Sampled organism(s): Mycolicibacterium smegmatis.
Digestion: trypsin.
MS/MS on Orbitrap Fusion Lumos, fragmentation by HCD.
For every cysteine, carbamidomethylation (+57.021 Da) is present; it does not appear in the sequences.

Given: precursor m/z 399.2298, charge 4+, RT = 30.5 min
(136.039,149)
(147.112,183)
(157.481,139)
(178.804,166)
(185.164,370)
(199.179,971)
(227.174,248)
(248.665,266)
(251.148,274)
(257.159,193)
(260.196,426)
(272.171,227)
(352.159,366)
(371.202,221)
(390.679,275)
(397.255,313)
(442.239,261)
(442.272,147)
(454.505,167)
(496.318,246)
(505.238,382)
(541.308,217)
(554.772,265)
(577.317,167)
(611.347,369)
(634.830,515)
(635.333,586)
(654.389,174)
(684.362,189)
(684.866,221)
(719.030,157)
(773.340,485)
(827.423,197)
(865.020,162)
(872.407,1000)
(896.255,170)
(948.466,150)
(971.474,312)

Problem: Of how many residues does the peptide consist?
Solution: 14 amino acid residues.

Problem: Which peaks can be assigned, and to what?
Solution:
mz,ion
147.112,y1
260.196,y2
397.255,y3
496.318,y4
248.665,y4++
611.347,y5
827.423,y7
577.317,y10++
634.830,y11++
684.362,y12++
227.174,b2
199.179,a2
352.159,internal-DVH
371.202,internal-VDR
442.239,internal-DRVA
635.333,y11++ 13C
684.866,y12++ 13C

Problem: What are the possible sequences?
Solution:
1) LLVDRVASEDVHLK (confidence 99%)